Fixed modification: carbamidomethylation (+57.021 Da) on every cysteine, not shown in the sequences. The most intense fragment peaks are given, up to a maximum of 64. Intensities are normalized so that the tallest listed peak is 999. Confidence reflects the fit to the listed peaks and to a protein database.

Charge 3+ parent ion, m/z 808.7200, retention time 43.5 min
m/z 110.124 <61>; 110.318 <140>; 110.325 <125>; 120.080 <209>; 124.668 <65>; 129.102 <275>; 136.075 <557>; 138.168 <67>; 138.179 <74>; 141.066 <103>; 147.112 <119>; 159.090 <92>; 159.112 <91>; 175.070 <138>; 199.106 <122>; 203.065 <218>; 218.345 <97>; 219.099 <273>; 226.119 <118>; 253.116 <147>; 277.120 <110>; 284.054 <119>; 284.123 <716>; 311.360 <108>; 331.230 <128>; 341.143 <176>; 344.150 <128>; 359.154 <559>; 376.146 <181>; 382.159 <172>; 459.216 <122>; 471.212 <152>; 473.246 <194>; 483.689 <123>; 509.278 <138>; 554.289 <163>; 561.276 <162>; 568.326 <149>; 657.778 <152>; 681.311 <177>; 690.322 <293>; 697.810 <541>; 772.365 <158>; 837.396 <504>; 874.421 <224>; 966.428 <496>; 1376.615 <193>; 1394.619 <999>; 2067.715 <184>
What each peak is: 147.112 = y1 +K, 331.230 = y3 +AI, 561.276 = y5 +DD, 690.322 = y6 +E, 837.396 = y7 +F, 966.428 = y8 +E, 1394.619 = y12, 697.810 = y12++, 203.065 = b2 +DS, 359.154 = b4 +VG, 129.102 = y1-H2O, 1376.615 = y12-H2O, 284.123 = b3-H2O, 341.143 = b4-H2O, 175.070 = a2, 199.106 = internal-PT, 120.080 = Imm-F
Top candidate: DSVGVSGNLSLPTTEEFEDDAIK with an M+1 precursor (confidence 90%)
Modifications: none
Molecular formula: C103H163N25O42
Protein match: Caspase-1 (CASP1, P29466)
Position in protein: 297-319
Protein's organism: Homo sapiens
Order not shown by the fragments: D1-S2, V3-G4, V5-L11, P12-E15, A21-I22

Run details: Organism of origin: Homo sapiens. The peptides result from digestion with trypsin. Fragmented using HCD.